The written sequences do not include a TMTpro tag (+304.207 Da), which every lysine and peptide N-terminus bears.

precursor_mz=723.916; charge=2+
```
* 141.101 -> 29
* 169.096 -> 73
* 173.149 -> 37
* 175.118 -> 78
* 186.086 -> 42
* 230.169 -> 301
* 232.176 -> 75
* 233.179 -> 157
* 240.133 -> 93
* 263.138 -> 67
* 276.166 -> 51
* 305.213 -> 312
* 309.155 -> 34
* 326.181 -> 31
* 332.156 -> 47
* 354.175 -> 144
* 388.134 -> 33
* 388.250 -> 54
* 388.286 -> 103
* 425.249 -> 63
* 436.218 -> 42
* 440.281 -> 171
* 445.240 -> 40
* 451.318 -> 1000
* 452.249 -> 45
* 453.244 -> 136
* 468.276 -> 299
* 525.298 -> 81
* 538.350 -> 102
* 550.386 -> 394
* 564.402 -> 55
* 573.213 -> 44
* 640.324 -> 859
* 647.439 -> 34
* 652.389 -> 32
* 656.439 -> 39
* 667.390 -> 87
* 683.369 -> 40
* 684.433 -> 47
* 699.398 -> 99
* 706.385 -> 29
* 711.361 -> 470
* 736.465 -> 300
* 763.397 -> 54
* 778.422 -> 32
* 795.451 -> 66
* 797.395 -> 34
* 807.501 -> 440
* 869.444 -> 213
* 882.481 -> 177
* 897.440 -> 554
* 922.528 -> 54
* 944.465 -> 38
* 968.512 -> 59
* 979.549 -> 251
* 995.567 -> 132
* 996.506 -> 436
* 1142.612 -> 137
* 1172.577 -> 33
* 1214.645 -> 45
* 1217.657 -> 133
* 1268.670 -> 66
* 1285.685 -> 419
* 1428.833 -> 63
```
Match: YGDAWVK
ID confidence: almost certain
Modified residues: only the fixed ones
Molecular formula: C56[13C]14H105N11[15N]4O17
Cleavages seen: 6 of 6
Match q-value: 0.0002
Precursor neutral mass: 1445.817 Da
Order not shown by the fragments: none
Peak annotations: 305.213 tag ion | 440.281 a1 | 451.318 y1 | 468.276 b1 | 525.298 b2 | 550.386 y2 | 640.324 b3 | 683.369 a4 | 711.361 b4 | 736.465 y3 | 807.501 y4 | 869.444 a5 | 897.440 b5 | 922.528 y5 | 968.512 a6 | 979.549 y6 | 996.506 b6

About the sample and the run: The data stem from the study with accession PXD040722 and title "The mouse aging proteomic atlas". Sample: Mus musculus. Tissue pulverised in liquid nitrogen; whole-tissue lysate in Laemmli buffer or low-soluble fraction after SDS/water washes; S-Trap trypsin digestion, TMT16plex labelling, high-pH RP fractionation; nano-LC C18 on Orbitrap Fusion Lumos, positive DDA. The sample: strain: C57BL/6J; genotype: wild type; mixed in run: ages 6, 15, 24 and 30 months. Cleavage enzyme: trypsin. MS/MS acquired on Orbitrap Fusion Lumos.